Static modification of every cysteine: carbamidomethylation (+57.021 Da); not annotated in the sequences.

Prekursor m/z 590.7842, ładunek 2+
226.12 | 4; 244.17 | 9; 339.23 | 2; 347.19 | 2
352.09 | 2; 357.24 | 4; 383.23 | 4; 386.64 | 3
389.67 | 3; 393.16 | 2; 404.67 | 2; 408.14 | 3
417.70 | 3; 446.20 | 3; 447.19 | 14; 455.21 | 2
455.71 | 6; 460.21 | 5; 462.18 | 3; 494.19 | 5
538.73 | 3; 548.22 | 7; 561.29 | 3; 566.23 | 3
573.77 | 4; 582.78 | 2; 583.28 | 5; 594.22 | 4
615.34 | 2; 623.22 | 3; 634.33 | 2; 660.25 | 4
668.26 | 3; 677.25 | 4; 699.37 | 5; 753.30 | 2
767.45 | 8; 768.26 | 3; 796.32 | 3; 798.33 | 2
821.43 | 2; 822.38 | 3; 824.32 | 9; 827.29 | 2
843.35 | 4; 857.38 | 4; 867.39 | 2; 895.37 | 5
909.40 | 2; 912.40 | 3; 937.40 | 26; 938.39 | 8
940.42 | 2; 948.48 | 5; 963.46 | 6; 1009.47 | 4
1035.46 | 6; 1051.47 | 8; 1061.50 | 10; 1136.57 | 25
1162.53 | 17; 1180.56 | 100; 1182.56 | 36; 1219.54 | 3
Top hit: unidentified

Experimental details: In terms of species, the sample is from Flavobacterium johnsoniae. Digest: trypsin. The measurements were made on timsTOF Pro.